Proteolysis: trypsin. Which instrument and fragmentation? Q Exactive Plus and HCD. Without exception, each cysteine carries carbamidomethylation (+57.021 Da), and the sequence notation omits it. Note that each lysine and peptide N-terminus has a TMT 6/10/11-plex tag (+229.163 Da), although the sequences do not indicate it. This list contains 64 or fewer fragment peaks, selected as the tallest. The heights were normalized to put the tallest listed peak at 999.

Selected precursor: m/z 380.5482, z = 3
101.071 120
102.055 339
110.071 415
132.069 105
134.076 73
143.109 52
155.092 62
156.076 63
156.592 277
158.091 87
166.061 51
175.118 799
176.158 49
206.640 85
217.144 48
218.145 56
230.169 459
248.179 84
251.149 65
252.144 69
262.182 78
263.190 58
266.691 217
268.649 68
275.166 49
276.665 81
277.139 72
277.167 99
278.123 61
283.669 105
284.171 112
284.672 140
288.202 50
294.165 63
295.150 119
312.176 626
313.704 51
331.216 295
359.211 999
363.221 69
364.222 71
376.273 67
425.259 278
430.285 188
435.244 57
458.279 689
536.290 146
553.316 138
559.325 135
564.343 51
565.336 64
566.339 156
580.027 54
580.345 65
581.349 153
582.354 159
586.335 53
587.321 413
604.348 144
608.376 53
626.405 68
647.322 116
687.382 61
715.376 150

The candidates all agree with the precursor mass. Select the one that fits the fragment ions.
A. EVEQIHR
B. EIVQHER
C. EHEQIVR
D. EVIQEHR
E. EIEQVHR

The answer is EVEQIHR, option A.

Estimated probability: 0.99
Fragment ions: 101.071 -> immonium Q; 102.055 -> immonium E; 110.071 -> immonium H; 156.592 -> y2^2; 158.091 -> y1-17; 175.118 -> y1; 230.169 -> cleaved tag; 251.149 -> internal-IH; 268.649 -> y4-17^2; 294.165 -> y2-18; 295.150 -> y2-17; 312.176 -> y2; 331.216 -> a1; 359.211 -> b1; 425.259 -> y3; 430.285 -> a2; 458.279 -> b2; 536.290 -> y4-17; 553.316 -> y4; 559.325 -> a3; 587.321 -> b3; 687.382 -> a4; 715.376 -> b4